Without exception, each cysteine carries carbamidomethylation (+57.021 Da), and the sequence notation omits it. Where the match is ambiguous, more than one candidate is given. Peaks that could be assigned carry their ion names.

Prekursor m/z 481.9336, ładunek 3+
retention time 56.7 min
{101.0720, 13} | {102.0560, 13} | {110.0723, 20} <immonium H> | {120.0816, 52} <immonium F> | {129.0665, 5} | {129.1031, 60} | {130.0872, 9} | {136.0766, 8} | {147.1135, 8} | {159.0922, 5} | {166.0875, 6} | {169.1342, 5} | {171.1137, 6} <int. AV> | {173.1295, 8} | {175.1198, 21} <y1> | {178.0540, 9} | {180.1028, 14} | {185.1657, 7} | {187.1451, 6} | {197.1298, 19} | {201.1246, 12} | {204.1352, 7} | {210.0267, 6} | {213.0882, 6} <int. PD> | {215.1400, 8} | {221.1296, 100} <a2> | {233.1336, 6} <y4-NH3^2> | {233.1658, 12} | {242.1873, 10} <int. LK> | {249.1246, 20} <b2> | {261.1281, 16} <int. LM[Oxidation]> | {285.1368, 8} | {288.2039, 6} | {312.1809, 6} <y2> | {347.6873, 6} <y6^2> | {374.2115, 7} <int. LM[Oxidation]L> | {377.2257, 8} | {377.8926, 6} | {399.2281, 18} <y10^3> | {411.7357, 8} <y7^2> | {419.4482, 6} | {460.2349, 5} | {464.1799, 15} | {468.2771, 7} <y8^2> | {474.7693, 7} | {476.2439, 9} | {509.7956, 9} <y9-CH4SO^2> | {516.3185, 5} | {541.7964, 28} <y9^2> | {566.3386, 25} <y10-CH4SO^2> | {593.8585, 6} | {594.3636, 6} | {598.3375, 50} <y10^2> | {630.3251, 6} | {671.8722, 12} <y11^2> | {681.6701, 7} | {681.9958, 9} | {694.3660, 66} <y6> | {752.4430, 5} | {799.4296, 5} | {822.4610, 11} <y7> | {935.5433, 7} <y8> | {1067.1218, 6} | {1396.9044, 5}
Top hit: TFLM[Oxidation]LKPDAVHR
Assignment confidence: confident
Also possible: none found
PTMs: oxidation on M4
Elemental formula: C65H106N18O17S
Calculated monoisotopic mass: 1442.7704 Da
Precursor error: +5.9 ppm
Explained intensity: 58%
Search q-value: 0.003
Measured neutral mass: 1442.779 Da

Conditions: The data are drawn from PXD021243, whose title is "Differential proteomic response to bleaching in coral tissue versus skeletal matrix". Sample details: organism: Montipora capitata; material: skeletal matrix; treatment: non-bleached. The enzyme used for digestion was trypsin. Instrument: Q Exactive; fragmentation: HCD.